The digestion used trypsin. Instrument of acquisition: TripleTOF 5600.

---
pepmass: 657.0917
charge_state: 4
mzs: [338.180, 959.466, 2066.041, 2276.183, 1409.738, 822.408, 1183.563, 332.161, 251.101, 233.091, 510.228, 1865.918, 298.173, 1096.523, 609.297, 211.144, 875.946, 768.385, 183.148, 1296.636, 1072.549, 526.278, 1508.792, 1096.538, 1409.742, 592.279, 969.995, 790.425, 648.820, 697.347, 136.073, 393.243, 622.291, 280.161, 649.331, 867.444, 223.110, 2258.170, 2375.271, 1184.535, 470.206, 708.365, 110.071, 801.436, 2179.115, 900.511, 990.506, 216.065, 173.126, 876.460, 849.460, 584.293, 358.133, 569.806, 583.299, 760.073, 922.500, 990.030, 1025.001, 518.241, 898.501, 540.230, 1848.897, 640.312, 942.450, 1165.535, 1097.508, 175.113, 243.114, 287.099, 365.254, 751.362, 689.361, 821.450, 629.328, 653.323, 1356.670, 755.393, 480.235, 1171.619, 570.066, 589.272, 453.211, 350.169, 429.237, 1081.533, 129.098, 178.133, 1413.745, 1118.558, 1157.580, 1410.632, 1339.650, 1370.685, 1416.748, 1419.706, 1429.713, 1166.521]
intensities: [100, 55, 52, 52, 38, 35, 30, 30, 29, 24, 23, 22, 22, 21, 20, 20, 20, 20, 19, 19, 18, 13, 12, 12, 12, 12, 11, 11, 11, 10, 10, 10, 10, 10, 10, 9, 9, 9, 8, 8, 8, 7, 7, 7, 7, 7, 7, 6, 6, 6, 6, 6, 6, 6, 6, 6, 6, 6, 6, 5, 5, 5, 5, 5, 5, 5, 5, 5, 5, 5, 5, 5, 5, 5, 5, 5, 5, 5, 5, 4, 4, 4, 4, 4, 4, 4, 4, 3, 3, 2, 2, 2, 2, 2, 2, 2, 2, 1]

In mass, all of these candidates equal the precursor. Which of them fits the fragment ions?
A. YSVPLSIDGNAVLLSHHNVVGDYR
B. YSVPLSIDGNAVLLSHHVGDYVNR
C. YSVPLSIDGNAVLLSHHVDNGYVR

It is A, YSVPLSIDGNAVLLSHHNVVGDYR. Series b and y, matched ions: 26 for A, 21 for B and 21 for C.

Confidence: near certain
Fragment assignments: 338.180 [y(2)], 453.211 [y(3)], 510.228 [y(4)], 609.297 [y(5)], 708.365 [y(6)], 822.408 [y(7)], 959.466 [y(8)], 480.235 [y(8)^2+], 1096.523 [y(9)], 1183.563 [y(10)], 592.279 [y(10)^2+], 1296.636 [y(11)], 648.820 [y(11)^2+], 1409.738 [y(12)], 1508.792 [y(13)], 790.425 [y(14)^2+], 875.946 [y(16)^2+], 584.293 [y(16)^3+], 1865.918 [y(17)], 2066.041 [y(19)], 689.361 [y(19)^3+], 2179.115 [y(20)], 2276.183 [y(21)], 2375.271 [y(22)], 251.101 [b(2)], 350.169 [b(3)], 942.450 [y(8)-NH3], 1165.535 [y(10)-H2O], 1166.521 [y(10)-NH3], 640.312 [y(11)-NH3^2+], 867.444 [y(16)-NH3^2+], 1848.897 [y(17)-NH3], 1025.001 [y(19)-NH3^2+], 1081.533 [y(20)-NH3^2+], 2258.170 [y(21)-H2O], 233.091 [b(2)-H2O], 332.161 [b(3)-H2O], 629.328 [b(6)-H2O], 223.110 [a(2)], 183.148 [int(PL-CO)], 211.144 [int(PL)], 287.099 [int(DGN)], 298.173 [int(PLS)], 358.133 [int(DGNA)], 110.071 [imm(H)], 136.073 [imm(Y)]